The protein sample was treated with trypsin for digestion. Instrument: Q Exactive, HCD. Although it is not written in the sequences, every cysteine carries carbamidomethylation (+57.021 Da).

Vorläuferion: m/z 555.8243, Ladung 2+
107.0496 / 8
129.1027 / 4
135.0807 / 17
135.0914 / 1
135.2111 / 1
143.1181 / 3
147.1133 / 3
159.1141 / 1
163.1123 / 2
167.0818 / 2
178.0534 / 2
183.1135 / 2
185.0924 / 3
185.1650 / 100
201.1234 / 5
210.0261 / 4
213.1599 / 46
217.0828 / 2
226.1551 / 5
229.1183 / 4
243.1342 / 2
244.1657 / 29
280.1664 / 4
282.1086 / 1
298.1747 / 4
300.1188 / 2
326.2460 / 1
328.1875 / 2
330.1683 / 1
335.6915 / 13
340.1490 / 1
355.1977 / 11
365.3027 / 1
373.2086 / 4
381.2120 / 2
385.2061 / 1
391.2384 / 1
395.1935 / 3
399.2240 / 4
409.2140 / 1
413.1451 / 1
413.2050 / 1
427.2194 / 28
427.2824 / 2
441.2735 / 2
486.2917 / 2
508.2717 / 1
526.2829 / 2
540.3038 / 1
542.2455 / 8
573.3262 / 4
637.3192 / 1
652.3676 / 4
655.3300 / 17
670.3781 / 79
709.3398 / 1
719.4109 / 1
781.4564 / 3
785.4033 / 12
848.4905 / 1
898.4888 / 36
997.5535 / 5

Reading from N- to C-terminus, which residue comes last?
K (lysine).

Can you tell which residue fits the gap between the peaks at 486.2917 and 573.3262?
The gap equals 87.0345 and corresponds to serine (S), which has a residue mass of 87.0320.

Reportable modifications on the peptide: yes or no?
Modifications to report: none.

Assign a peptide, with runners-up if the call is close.
LVLDPSLEPK (0.99)

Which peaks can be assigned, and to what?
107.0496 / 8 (?)
129.1027 / 4 (y1-H2O)
135.0807 / 17 (?)
135.0914 / 1 (?)
135.2111 / 1 (?)
143.1181 / 3 (?)
147.1133 / 3 (y1)
159.1141 / 1 (?)
163.1123 / 2 (?)
167.0818 / 2 (int. PS-H2O)
178.0534 / 2 (?)
183.1135 / 2 (int. SL-H2O)
185.0924 / 3 (int. PS)
185.1650 / 100 (a2)
201.1234 / 5 (int. SL)
210.0261 / 4 (?)
213.1599 / 46 (b2)
217.0828 / 2 (?)
226.1551 / 5 (y2-H2O)
229.1183 / 4 (int. LD)
243.1342 / 2 (int. LE)
244.1657 / 29 (y2)
280.1664 / 4 (int. PSL-H2O)
282.1086 / 1 (int. DPS-H2O)
298.1747 / 4 (int. PSL)
300.1188 / 2 (int. DPS)
326.2460 / 1 (b3)
328.1875 / 2 (int. VLD)
330.1683 / 1 (int. SLE)
335.6915 / 13 (y6++)
340.1490 / 1 (?)
355.1977 / 11 (y3-H2O)
365.3027 / 1 (?)
373.2086 / 4 (y3)
381.2120 / 2 (?)
385.2061 / 1 (?)
391.2384 / 1 (?)
395.1935 / 3 (?)
399.2240 / 4 (?)
409.2140 / 1 (?)
413.1451 / 1 (?)
413.2050 / 1 (int. LDPS)
427.2194 / 28 (int. PSLE)
427.2824 / 2 (?)
441.2735 / 2 (b4)
486.2917 / 2 (y4)
508.2717 / 1 (?)
526.2829 / 2 (?)
540.3038 / 1 (?)
542.2455 / 8 (?)
573.3262 / 4 (y5)
637.3192 / 1 (?)
652.3676 / 4 (y6-H2O)
655.3300 / 17 (?)
670.3781 / 79 (y6)
709.3398 / 1 (?)
719.4109 / 1 (?)
781.4564 / 3 (?)
785.4033 / 12 (y7)
848.4905 / 1 (?)
898.4888 / 36 (y8)
997.5535 / 5 (y9)